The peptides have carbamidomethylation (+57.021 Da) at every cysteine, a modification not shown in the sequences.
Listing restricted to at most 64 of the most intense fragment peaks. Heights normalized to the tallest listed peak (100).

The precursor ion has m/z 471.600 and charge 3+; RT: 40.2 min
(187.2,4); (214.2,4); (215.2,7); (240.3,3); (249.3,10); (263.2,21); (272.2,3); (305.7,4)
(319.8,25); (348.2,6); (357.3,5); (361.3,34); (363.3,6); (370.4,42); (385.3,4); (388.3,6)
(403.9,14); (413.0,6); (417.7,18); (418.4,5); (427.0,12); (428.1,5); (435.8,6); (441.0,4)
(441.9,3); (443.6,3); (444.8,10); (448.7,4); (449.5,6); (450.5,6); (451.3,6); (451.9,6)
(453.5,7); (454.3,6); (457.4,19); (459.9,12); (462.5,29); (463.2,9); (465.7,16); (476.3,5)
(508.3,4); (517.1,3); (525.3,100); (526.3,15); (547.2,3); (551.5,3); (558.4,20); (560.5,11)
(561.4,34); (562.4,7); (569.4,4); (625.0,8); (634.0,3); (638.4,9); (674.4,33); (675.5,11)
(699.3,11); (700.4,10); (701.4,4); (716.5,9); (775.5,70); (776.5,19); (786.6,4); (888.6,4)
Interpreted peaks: {"b4": 525.3, "y7": 775.5, "b6 2+": 370.4, "y5": 561.4, "b6-H2O 2+": 361.3, "y6": 674.4, "b5 2+": 319.8, "b4 2+": 263.2, "y7 iso1": 776.5, "precursor-H2O 3+": 465.7, "b4 iso1": 526.3, "b7 2+": 427.0, "b10-H2O 2+": 560.5, "y6 iso1": 675.5, "y8 2+": 444.8, "b5": 638.4, "b11-H2O 2+": 625.0, "y5 iso1": 562.4, "y3": 363.3, "b8 2+": 476.3, "b4-NH3": 508.3, "b10 2+": 569.4, "y8": 888.6, "b11 2+": 634.0}
Top hit: [Carbamyl]-RTSHITIVVSEK
ID confidence: moderate, 80%
Lower-ranked matches: none in contention

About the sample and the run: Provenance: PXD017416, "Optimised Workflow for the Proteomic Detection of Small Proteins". The analysed material came from Bacillus subtilis subsp. subtilis str. 168. The digest was prepared with trypsin. Fragment ions were generated by CID. The fragment scans are low resolution (about ±0.5 m/z).